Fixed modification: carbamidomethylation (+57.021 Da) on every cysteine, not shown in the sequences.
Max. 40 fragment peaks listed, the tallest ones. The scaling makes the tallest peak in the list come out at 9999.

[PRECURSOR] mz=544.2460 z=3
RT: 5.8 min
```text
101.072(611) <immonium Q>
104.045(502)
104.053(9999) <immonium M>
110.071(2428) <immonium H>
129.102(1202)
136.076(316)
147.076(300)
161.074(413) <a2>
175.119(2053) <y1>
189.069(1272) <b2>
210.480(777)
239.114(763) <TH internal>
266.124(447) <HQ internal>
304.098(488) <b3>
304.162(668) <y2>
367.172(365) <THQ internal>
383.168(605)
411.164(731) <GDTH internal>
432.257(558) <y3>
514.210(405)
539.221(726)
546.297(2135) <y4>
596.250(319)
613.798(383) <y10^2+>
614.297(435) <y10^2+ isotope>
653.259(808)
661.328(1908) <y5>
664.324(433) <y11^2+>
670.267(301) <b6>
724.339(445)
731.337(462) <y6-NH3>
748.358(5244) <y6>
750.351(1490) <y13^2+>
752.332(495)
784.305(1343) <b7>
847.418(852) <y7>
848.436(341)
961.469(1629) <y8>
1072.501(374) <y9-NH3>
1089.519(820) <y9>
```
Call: MGDTHQNVSDNKER, probability 99%
Molecular formula: C63H103N23O26S; Error: -0.2 ppm; Intensity explained: 84%; Precursor neutral mass: 1629.716 Da; Order not shown by the fragments: none

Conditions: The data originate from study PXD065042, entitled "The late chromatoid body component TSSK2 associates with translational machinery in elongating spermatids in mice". Biological source: Mus musculus. For digestion, trypsin was used. MS instrument: Q Exactive HF | fragmentation: HCD.